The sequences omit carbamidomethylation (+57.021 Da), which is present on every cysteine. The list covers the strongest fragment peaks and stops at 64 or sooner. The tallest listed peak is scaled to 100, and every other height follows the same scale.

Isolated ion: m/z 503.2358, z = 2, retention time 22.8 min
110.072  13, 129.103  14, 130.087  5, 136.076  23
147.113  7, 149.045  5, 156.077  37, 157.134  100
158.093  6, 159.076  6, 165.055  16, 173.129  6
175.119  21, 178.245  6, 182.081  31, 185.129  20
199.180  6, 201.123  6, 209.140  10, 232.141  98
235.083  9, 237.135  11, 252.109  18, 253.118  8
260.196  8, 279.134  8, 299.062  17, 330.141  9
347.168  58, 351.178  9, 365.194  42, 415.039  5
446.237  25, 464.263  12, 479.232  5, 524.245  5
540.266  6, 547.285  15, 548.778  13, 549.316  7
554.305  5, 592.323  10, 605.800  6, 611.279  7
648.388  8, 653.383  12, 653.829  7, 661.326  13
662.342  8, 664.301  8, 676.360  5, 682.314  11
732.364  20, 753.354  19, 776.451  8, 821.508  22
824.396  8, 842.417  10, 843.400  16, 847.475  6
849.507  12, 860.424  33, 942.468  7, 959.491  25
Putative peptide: ASDLHSAAAY
Certainty: 99%
Modified residues: none
Formula: C43H64N12O16
Precursor mass error: +0.7 ppm
Share of listed intensity explained: 16%
Bonds covered: 7 of 9
Precursor neutral mass: 1004.457 Da
Peaks accounted for: {"110.07": "Imm-H", "136.08": "Imm-Y", "159.08": "b2+", "182.08": "y1+", "253.12": "y2+", "524.25": "b5+", "611.28": "b6+", "664.30": "b7-H2O+", "682.31": "b7+", "732.36": "y7+", "753.35": "b8+", "824.40": "b9+"}

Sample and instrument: The sample analysed here came from Moorella thermoacetica ATCC 39073. Protease: trypsin. Measured on Orbitrap Fusion Lumos (HCD).